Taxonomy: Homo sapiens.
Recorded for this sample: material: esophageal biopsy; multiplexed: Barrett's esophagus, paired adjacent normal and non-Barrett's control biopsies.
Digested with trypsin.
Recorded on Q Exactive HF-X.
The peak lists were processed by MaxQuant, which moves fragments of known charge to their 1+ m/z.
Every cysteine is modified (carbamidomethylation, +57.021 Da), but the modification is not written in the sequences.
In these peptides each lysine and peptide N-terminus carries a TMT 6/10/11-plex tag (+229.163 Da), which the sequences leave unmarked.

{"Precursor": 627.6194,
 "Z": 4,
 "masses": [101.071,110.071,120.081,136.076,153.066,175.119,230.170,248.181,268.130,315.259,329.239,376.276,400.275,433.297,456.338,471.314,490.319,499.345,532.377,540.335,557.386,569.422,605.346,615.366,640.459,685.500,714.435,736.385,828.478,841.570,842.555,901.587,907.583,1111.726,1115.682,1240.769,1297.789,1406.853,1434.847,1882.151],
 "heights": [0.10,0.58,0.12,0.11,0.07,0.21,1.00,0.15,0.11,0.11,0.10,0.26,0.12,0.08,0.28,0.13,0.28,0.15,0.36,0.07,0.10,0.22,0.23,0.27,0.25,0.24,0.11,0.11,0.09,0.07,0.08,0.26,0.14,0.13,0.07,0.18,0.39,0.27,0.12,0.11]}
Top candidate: LQSGVNTLQGFKEDKR [0.90]
Modifications: only the fixed ones; Protein match: Bromodomain-containing protein 7 (BRD7, Q9NPI1); Residues: 378-393; Species: Homo sapiens
Peaks accounted for: 101.071 imm Q, 120.081 imm F, 175.119 y1, 230.170 whole tag, 315.259 a1, 471.314 b2, 532.377 y2, 540.335 b3-H2O, 615.366 b4, 714.435 b5, 828.478 b6